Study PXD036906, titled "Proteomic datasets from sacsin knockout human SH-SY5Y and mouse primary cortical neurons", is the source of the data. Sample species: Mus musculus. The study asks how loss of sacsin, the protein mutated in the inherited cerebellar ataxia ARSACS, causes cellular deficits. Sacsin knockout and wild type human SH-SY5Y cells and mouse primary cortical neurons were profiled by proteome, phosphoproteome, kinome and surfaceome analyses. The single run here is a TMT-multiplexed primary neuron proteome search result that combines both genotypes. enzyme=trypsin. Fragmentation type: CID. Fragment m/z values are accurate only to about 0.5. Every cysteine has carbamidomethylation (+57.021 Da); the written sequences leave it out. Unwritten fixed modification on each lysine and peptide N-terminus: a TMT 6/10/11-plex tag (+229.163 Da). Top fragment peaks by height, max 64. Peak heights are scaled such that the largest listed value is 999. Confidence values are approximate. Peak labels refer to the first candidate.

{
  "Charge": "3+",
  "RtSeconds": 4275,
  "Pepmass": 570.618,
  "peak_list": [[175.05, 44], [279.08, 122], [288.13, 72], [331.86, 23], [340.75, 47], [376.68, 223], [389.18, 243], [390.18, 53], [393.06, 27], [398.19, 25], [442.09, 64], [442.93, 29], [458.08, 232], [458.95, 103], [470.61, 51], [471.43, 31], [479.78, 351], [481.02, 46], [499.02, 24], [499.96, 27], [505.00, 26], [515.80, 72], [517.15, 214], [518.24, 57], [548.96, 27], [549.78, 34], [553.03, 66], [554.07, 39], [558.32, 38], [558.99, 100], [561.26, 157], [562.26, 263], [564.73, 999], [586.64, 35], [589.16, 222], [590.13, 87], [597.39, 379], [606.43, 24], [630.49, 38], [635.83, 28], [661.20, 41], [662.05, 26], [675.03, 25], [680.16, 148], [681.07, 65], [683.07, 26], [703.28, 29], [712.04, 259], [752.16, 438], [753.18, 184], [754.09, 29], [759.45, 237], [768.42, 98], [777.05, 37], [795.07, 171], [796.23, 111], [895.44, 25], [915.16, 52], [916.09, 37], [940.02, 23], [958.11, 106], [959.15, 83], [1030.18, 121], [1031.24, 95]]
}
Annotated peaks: 175.05 y1 | 288.13 y2 | 340.75 y5^2 | 376.68 b4^2 | 389.18 y3 | 390.18 y3 13C | 398.19 y6^2 | 442.09 b2 | 458.08 b5^2 | 479.78 y7^2 | 499.02 y4-H2O | 517.15 y4 | 518.24 y4 13C | 561.26 y8^2 or a3 | 564.73 prec-H2O^3 | 589.16 b3 | 590.13 b3 13C | 597.39 b7^2 | 661.20 b8^2 | 680.16 y5 | 681.07 y5 13C | 683.07 y10^2 | 712.04 b9^2 | 752.16 b4 | 753.18 b4 13C | 759.45 b10-H2O^2 | 768.42 b10^2 | 795.07 y6 | 796.23 y6 13C | 915.16 b5 | 916.09 b5 13C | 958.11 y7 | 959.15 y7 13C | 1030.18 b6 | 1031.24 b6 13C
Likeliest peptide: DPFYYDYQTLR [confident]
Molecular formula: C78[13C]4H113N16[15N]O23
Calculated monoisotopic mass: 1708.8300 Da
Explained intensity: 80%
Cleavages seen: 10 of 10
Source protein: FXYD domain-containing ion transport regulator 6 (Fxyd6, Q9D164)
Precursor neutral mass: 1708.832 Da
Residues the ladder does not order: none